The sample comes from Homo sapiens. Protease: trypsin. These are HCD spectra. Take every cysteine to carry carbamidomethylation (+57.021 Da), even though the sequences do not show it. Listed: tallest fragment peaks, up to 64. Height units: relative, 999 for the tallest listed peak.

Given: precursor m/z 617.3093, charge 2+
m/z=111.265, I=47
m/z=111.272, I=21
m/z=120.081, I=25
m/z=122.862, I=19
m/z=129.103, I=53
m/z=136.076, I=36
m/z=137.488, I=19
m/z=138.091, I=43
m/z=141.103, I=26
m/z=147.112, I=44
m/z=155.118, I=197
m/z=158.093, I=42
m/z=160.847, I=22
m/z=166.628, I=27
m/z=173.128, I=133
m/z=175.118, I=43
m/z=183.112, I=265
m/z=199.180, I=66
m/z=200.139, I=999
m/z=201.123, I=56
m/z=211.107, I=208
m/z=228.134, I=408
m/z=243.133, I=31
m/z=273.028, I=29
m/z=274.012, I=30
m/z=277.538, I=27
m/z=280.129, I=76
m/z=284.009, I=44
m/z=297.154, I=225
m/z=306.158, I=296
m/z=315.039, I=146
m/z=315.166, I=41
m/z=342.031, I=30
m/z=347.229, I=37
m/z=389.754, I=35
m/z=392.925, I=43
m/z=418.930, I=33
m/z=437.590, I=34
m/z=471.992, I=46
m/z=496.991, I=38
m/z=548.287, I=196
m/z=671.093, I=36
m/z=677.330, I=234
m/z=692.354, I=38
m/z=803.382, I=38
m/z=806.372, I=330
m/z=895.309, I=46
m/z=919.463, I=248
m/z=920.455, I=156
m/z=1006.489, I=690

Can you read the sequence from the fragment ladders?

With m/z 617.3093 and charge 2+, the precursor has a neutral mass of 1232.604 Da.

Take water plus a proton (19.018) as the start and read the y series from the C-terminus:
y1 175.118: +156.100 = R
y2 306.158: +131.040 = M
y4 548.287: +242.129 = a gap consistent with E + L/I, or K + N
y5 677.330: +129.043 = E
y6 806.372: +129.042 = E
y7 919.463: +113.091 = L/I
y8 1006.489: +87.026 = S
Last y ion to MH+: 227.12 = a gap consistent with A + R, or L/I + N, or Q + V

The b ladder begins at 1.007 (a proton) and is read from the N-terminus:
b2 228.134: +227.127 = a gap consistent with A + R, or L/I + N, or Q + V
b3 315.166: +87.032 = S

These steps get as far as [227.127]SLEE[242.129]MR, leaving the gaps open. L is written for L/I.

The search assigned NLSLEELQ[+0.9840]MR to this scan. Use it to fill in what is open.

227.127 = NL (calculated 227.127)
242.129 = LQ[+0.9840] (calculated 242.127)
Peptide mass: 1232.607 Da (calculated).

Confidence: very strong, 99%
Identified fragments: 158.093 [y1-NH3], 173.128 [int LS-CO], 175.118 [y1], 183.112 [int LS-H2O], 200.139 [a2], 201.123 [int LS], 211.107 [b2-NH3], 228.134 [b2], 243.133 [int LE], 297.154 [b3-H2O], 306.158 [y2], 315.166 [b3], 548.287 [y4], 677.330 [y5], 806.372 [y6], 919.463 [y7], 1006.489 [y8]